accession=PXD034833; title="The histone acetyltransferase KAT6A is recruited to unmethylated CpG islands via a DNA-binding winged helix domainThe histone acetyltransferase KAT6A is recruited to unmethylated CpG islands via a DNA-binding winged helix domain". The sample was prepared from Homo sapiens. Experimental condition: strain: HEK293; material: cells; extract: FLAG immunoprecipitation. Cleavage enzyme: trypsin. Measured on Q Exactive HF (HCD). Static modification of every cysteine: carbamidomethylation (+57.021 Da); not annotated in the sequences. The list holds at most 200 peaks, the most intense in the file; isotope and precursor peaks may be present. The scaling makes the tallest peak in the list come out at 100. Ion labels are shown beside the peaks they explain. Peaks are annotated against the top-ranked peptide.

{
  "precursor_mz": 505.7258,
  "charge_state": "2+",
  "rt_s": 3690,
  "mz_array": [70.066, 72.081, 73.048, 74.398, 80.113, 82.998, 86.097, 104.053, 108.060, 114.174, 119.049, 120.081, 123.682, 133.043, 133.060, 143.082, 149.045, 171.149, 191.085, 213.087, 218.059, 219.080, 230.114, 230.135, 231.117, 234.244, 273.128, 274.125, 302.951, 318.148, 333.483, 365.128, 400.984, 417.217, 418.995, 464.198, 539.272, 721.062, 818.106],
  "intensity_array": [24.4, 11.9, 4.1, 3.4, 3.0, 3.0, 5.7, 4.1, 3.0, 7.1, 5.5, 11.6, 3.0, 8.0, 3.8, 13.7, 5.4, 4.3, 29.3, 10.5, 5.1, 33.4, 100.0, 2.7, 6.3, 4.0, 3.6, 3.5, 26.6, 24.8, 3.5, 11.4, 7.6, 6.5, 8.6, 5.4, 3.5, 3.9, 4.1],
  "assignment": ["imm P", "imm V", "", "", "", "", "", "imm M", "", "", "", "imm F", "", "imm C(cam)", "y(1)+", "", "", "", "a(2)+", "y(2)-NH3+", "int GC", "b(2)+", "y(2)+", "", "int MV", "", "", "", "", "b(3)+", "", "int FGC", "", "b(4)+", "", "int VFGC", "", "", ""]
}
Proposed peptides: {"SMVVFGCPN": 0.98}
Modified residues: only the fixed ones; Molecular formula: C43H67N11O13S2; Intensity explained: 69%; Bonds covered: 5 of 8; Taxon: Homo sapiens; Order not shown by the fragments: S1-M2, F5-C7